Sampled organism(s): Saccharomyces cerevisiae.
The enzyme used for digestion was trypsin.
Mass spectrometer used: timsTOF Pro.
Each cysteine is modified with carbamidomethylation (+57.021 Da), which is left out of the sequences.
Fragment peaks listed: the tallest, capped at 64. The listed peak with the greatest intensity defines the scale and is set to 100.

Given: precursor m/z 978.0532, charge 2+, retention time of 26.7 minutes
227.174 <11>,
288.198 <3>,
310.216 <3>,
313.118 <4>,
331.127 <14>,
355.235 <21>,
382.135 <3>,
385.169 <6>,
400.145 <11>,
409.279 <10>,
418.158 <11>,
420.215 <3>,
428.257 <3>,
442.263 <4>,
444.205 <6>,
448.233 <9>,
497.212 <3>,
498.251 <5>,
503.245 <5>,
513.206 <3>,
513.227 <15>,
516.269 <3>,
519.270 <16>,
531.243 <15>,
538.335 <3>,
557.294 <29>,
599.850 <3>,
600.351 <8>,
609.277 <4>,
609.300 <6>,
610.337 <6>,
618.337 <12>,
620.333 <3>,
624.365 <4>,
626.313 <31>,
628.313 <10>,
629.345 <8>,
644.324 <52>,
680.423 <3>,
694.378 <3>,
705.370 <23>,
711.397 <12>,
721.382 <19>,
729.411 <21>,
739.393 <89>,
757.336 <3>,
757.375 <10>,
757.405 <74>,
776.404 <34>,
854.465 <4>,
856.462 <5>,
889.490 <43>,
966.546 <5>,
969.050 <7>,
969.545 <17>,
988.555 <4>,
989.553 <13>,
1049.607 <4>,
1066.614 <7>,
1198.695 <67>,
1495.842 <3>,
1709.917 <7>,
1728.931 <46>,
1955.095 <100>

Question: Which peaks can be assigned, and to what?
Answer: y2 +IR (288.198); y3 +C (448.233); y4 +A (519.270); y5 +V (618.337); y6 +S (705.370); y7 +A (776.404); y8 +L (889.490); y9 +V (988.555); y11 +PL (1198.695); y11++ (599.850); y16 (1728.931); b2 +LI (227.174); b3 +Q (355.235); b4 +S (442.263); b5 +D (557.294); b6 +S (644.324); b7 +I (757.405); b8 +P (854.465); b10 +LV (1066.614); y14-H2O (1495.842); y16-NH3++ (856.462); b6-H2O (626.313); b7-H2O (739.393); a7 (729.411); precursor-H2O++ (969.050); precursor-NH3++ (969.545); precursor (1955.095); internal-QSD (331.127); internal-QSDS (418.158); internal-IQSD (444.205)

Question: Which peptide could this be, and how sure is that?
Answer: LIQSDSIPLVLASVACIR
Chance of being right: 99%